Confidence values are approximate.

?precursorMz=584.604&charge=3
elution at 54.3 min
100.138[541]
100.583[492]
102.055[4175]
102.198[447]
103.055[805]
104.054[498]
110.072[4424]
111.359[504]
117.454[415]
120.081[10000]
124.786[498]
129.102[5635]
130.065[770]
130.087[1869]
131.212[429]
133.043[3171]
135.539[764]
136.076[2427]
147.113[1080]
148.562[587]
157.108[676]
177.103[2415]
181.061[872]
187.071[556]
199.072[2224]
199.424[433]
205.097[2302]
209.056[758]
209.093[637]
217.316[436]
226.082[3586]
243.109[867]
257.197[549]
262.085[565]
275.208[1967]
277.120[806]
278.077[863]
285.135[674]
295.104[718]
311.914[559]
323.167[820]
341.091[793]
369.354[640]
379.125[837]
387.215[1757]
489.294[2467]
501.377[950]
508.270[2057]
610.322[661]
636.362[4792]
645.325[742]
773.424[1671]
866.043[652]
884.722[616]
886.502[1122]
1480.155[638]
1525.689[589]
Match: ENC[+57.0215]EGFELHFWRK - secure
Mods: carbamidomethylation on C3; Molecular formula: C79H110N22O22S; Calculated monoisotopic mass: 1750.7886 Da; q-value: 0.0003
Annotated peaks:
mz,ion
102.055,a1
110.072,imm. H
120.081,imm. F
129.102,y1-H2O
130.087,y1-NH3
133.043,imm. C(cam)
147.113,y1
177.103,int(GF-CO)
187.071,int(EG)
205.097,int(GF)
226.082,b2-H2O
277.120,int(FE)
285.135,int(HF)
387.215,y5 2+
489.294,y3
610.322,y9 2+
636.362,y4
773.424,y5
886.502,y6

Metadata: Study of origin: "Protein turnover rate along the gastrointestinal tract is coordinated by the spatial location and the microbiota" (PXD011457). Species sampled: Mus musculus. Conditions of this sample: fraction: SAX fraction pH 3. Cleavage enzyme: trypsin. Ion dissociation was performed by HCD.